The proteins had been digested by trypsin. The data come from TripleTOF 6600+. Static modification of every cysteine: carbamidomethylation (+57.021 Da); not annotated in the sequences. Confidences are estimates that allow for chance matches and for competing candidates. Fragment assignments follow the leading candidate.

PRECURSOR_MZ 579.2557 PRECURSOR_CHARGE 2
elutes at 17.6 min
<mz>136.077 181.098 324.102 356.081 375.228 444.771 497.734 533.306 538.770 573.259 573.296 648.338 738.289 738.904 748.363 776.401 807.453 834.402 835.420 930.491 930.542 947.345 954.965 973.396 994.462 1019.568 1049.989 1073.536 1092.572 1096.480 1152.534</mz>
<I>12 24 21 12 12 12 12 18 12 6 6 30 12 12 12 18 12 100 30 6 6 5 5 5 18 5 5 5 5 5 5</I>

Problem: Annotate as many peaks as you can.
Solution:
375.228  y3+
533.306  y5+
648.338  y6+
834.402  y7+
497.734  y8++
324.102  b2+
136.077  imm(Y)

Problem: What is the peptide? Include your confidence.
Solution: YCWDGTISR (99%)

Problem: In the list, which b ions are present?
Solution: b2.

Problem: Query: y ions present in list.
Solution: y3, y5, y6, y7 and y8.

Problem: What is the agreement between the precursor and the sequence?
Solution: Calculated m/z 579.2558 implies an error of -0.3 ppm.

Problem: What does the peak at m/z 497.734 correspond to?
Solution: m/z: 497.734 | Ion: y8++ | Description: the last 8 residues (CWDGTISR), charge 2+